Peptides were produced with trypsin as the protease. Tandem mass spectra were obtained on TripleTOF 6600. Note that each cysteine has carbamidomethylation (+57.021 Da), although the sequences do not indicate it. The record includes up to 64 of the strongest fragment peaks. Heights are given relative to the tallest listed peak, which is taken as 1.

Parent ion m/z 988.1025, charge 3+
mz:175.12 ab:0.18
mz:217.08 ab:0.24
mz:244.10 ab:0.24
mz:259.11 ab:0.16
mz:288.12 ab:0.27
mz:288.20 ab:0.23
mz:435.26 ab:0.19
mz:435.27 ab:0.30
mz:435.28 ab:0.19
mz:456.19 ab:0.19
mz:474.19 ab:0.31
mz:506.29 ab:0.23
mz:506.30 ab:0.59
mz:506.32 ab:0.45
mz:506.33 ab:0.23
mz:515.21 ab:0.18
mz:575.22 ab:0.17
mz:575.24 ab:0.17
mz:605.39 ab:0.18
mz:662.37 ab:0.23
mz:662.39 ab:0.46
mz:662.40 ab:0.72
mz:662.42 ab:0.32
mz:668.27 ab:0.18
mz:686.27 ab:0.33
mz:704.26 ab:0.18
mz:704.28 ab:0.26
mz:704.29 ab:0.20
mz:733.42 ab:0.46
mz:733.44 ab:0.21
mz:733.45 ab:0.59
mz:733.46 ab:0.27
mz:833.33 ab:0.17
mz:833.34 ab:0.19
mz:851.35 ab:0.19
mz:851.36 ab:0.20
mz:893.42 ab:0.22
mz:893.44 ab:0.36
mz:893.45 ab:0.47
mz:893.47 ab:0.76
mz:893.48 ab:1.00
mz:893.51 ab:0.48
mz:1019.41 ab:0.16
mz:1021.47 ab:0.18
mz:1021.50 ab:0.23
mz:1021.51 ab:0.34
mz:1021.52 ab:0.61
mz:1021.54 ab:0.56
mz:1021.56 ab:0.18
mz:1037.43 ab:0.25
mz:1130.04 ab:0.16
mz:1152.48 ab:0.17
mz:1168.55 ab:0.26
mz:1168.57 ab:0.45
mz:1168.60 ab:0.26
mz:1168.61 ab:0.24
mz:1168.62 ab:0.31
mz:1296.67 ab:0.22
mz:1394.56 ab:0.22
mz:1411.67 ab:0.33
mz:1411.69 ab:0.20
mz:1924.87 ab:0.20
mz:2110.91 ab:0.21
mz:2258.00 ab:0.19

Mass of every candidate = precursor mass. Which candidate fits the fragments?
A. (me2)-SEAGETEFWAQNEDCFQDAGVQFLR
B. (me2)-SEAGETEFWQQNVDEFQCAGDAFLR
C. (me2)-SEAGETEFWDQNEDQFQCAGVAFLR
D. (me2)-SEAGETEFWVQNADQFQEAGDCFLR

C ((me2)-SEAGETEFWDQNEDQFQCAGVAFLR).

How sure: 90%
Matched peaks: 175.12 -> y1, 288.20 -> y2, 435.27 -> y3, 506.30 -> y4, 605.39 -> y5, 662.40 -> y6, 733.44 -> y7, 893.47 -> y8, 1021.52 -> y9, 1168.60 -> y10, 1296.67 -> y11, 1411.67 -> y12